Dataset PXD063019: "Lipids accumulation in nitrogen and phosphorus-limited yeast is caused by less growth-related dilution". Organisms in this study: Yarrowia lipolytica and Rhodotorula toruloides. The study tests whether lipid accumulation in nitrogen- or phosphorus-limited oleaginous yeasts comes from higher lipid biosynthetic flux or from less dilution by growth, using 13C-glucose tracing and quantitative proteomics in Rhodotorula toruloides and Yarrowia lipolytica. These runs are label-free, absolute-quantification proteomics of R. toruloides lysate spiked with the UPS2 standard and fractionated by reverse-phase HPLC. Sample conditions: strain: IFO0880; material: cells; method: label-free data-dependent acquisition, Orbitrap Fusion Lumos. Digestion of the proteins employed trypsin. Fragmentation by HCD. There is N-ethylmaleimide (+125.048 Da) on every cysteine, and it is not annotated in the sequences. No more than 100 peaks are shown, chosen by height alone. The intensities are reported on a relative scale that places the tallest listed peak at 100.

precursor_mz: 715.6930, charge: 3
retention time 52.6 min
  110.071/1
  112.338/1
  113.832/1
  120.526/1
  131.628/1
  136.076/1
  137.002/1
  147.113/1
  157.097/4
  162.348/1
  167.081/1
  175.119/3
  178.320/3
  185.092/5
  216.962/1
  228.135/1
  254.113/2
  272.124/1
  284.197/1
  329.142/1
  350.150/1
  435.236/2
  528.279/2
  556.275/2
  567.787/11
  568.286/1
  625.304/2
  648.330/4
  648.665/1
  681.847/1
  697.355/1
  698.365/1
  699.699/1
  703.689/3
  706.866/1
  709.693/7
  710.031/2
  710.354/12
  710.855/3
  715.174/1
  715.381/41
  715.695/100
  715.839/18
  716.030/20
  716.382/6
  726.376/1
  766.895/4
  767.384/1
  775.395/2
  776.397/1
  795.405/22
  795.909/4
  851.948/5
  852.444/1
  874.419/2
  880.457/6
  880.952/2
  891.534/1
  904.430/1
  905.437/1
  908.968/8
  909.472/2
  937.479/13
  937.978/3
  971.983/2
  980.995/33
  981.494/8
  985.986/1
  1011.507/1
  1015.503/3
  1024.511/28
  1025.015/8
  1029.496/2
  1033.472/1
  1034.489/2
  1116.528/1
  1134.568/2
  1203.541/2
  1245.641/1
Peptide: PSSGGGLGLGIDGSVGGGREPYR
P(correct): 0.99
Cleavages seen: 14 of 22 | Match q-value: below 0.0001 | Measured neutral mass: 2144.057 Da | Order taken from the database: G13-E20, P21-Y22
Fragment assignments: y1+ at 175.12; y3+ at 435.24; y11+ at 1134.57; y11++ at 567.79; y12++ at 625.30; y13++ at 681.85; y14++ at 710.35; y15++ at 766.90; y16++ at 795.41; y17++ at 851.95; y18++ at 880.46; y19++ at 908.97; y20++ at 937.48; y21++ at 981.00; y22++ at 1024.51; b2+ at 185.09; b3+ at 272.12; b4+ at 329.14; b7+ at 556.28; b9+ at 726.38; b12+ at 1011.51; b22++ at 985.99; y8-NH3+ at 874.42; y21-H2O++ at 971.98; y22-H2O++ at 1015.50; b2-H2O+ at 167.08; b3-H2O+ at 254.11; a2+ at 157.10; a7+ at 528.28; precursor-H2O+++ at 709.69; precursor+++ at 715.70; internal GGL at 228.14; internal LGL at 284.20; imm Y at 136.08; y11++ isotope at 568.29; precursor-H2O+++ isotope at 710.03; y14++ isotope at 710.86; precursor+++ isotope at 716.03; y16++ isotope at 795.91; y17++ isotope at 852.44; y18++ isotope at 880.95; y19++ isotope at 909.47; y20++ isotope at 937.98; y21++ isotope at 981.49; y22++ isotope at 1025.02